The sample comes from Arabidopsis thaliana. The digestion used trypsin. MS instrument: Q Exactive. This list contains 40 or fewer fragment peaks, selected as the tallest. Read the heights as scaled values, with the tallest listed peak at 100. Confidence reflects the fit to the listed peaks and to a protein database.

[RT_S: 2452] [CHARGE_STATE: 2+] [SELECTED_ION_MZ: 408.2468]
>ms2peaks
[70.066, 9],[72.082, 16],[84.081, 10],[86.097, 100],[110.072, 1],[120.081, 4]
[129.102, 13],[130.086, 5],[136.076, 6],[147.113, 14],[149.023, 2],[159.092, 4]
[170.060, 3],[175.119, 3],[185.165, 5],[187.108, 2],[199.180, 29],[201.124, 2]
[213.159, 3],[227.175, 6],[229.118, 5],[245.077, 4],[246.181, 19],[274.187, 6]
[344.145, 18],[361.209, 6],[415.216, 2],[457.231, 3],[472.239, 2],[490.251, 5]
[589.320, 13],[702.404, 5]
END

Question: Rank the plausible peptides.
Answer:
* LLVEDVK [99%]

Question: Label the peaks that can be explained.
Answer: 72.08 immonium V | 84.08 immonium K-NH3 | 86.10 immonium L/I | 129.10 y1-H2O | 130.09 y1-NH3 | 147.11 y1 | 185.17 int(LV-CO) | 199.18 a2 | 201.12 int(VE-CO) | 213.16 int(LV) | 227.18 b2 | 229.12 int(VE) | 245.08 int(ED) | 246.18 y2 | 344.15 int(VED) | 361.21 y3 | 457.23 int(LVED) | 472.24 y4-H2O | 490.25 y4 | 589.32 y5 | 702.40 y6

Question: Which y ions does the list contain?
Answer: y1, y2, y3, y4, y5 and y6.

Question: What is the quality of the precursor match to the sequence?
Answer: The deviation from the calculated m/z of 408.2473 is -1.2 ppm.

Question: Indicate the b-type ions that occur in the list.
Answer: b2.

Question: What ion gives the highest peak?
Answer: You are looking at immonium L/I at m/z 86.097, which corresponds to the immonium ion of leucine or isoleucine.